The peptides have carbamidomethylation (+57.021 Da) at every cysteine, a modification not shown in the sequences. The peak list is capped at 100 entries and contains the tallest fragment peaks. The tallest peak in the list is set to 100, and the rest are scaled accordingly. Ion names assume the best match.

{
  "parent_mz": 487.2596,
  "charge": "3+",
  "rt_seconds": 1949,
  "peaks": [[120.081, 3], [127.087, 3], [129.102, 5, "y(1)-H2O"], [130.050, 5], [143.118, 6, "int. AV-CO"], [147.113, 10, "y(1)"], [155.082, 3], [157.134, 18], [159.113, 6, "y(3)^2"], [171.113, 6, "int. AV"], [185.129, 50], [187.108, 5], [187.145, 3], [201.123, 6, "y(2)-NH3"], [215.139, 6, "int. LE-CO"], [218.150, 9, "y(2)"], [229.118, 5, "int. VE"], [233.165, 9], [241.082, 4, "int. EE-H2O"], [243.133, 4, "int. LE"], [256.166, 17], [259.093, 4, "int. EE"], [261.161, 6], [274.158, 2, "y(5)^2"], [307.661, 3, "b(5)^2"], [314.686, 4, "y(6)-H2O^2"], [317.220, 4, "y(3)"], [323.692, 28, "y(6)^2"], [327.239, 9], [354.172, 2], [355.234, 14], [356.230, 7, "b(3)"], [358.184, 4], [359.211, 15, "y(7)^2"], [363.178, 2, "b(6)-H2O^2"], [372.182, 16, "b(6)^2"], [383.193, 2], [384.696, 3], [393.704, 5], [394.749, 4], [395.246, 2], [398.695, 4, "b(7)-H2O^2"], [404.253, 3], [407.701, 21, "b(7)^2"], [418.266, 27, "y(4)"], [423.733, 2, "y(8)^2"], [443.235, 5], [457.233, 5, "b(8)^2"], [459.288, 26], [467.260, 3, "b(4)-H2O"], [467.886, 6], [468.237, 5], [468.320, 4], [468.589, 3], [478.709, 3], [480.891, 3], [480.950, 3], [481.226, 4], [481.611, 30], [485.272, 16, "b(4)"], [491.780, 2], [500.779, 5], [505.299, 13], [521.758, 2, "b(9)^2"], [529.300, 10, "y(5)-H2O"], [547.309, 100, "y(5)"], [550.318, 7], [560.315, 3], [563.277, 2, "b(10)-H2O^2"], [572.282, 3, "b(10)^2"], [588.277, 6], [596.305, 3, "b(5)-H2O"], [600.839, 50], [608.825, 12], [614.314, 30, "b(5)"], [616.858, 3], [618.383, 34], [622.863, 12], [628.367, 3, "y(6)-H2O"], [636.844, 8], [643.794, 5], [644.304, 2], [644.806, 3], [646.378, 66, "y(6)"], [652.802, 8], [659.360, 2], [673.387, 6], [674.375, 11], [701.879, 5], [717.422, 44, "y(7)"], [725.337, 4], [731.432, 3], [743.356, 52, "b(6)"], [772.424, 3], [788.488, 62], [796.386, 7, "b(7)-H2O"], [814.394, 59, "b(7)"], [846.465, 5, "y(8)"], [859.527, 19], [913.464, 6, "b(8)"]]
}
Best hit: KNLEEEAVETVAK
Match probability: 99%
Chemical formula: C62H106N16O24 | Calculated monoisotopic mass: 1458.7566 Da | Error: +0.3 ppm | Matched intensity: 53% | Backbone bonds with an ion: 10 of 12 | Precursor neutral mass: 1458.757 Da | Order not shown by the fragments: K1-L3

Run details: Recorded for this sample: run type: standard. The experiment used HCD for fragmentation. Material: synthetic peptides.